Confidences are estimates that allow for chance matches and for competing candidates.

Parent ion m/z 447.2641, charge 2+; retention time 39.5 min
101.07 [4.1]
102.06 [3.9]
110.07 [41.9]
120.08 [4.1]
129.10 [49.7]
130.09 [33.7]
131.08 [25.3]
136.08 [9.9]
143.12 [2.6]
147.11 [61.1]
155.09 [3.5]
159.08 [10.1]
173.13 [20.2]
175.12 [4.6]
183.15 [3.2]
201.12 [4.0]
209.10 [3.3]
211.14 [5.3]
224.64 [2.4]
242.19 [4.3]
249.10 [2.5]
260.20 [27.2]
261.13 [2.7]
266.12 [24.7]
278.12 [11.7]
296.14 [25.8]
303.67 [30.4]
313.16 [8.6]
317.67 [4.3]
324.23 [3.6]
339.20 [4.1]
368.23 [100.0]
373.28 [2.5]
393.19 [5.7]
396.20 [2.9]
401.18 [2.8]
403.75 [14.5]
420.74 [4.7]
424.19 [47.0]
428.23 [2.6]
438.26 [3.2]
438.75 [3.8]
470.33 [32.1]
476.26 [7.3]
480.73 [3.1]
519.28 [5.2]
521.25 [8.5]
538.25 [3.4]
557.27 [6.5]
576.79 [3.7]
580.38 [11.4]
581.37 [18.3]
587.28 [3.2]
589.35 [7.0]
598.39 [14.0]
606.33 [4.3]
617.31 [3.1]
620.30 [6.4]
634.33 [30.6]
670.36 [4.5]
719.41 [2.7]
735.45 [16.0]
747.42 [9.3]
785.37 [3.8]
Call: SAHQPIIK
How sure: confident, 99%
Alternative assignments: none in contention
Monoisotopic mass: 892.5131 Da
Error: +0.7 ppm
Observed mass: 892.514 Da
Peptide ends: one end was not made by the enzyme
Order not fixed by the main ion series: none
Ions assigned: imm Q 101.07, imm H 110.07, y1-H2O 129.10, y1-NH3 130.09, a2 131.08, y1 147.11, b2 159.08, int(PI-CO) 183.15, int(AH) 209.10, int(PI) 211.14, y2-H2O 242.19, y2 260.20, b5++ 261.13, int(HQ) 266.12, b3-H2O 278.12, b3 296.14, b6++ 317.67, int(PII) 324.23, int(QPI) 339.20, y6++ 368.23, y3 373.28, a4 396.20, y7++ 403.75, b4 424.19, p-H2O++ 438.26, p-NH3++ 438.75, y4 470.33, int(HQPI) 476.26, b5 521.25, y5-NH3 581.37, y5 598.39, a6 606.33, b6-NH3 617.31, b6 634.33, y6 735.45, b7 747.42

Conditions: Proteins were proteolysed with trypsin. Setup: Orbitrap Exploris 480, HCD.